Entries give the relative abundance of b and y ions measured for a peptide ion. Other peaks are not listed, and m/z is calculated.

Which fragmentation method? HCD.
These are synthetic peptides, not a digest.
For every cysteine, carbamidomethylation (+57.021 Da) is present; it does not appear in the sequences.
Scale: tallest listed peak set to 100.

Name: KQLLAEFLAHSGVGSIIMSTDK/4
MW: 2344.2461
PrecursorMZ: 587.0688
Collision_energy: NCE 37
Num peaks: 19
147.113 30 y1
257.161 8 b2
262.140 28 y2
363.187 31 y3
370.245 10 b3
450.219 72 y4
483.329 11 b4
554.366 7 b5
576.332 6 b10++
581.260 100 y5
619.848 7 b11++
648.359 11 b12++
683.409 8 b6
694.344 64 y6
697.893 15 b13++
726.404 20 b14++
769.920 30 b15++
830.477 8 b7
1014.598 12 b9

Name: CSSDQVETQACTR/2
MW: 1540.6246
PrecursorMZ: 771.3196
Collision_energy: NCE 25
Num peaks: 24
175.119 6 y1
248.070 24 b2
276.167 9 y2
335.102 11 b3
436.197 21 y3
450.129 21 b4
507.234 34 y4
578.188 25 b5
635.293 22 y5
647.788 3 y11++
677.256 24 b6
691.304 2 y12++
736.341 53 y6
806.299 15 b7
865.383 100 y7
907.346 3 b8
964.452 46 y8
1035.405 5 b9
1092.510 16 y9
1106.442 5 b10
1207.537 14 y10
1266.473 3 b11
1294.569 26 y11
1381.601 2 y12

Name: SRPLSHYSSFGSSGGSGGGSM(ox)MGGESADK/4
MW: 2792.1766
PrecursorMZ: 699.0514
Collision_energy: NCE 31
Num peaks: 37
147.113 21 y1
262.140 16 y2
333.177 12 y3
339.688 14 b6++
420.209 28 y4
421.219 19 b7++
464.735 13 b8++
471.189 8 y9++
508.251 12 b9++
514.705 6 y10++
541.309 9 b5
549.251 6 y5
570.261 9 b18+++
581.786 8 b10++
600.237 10 y13++
606.273 37 y6
610.296 21 b11++
618.279 4 b20+++
653.812 21 b12++
663.294 100 y7
678.368 23 b6
697.328 15 b13++
725.839 12 b14++
754.350 28 b15++
794.335 61 y8
797.866 17 b16++
826.377 15 b17++
841.432 10 b7
854.887 16 b18++
883.398 24 b19++
926.914 14 b20++
928.464 5 b8
941.370 15 y9
1000.432 9 b21++
1028.402 6 y10
1085.424 5 y11
1162.564 5 b10

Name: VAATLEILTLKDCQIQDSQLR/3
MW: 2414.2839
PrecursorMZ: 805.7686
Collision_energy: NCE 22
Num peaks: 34
171.113 20 b2
175.119 4 y1
242.150 11 b3
288.203 2 y2
343.198 13 b4
373.693 6 y6++
430.235 4 y7++
456.282 11 b5
503.294 7 y4
574.280 3 y9++
585.324 13 b6
618.321 15 y5
631.793 3 y10++
695.841 33 y11++
698.408 16 b7
746.379 35 y6
752.383 32 y12++
778.921 11 b14++
802.907 69 y13++
811.492 13 b8
835.463 12 b15++
859.449 91 y14++
859.463 91 y7
899.493 6 b16++
912.540 2 b9
915.991 54 y15++
980.512 100 y16++
987.522 3 y8
1037.054 48 y17++
1087.578 40 y18++
1123.096 62 y19++
1158.615 15 y20++
1262.579 3 y10
1556.835 3 b14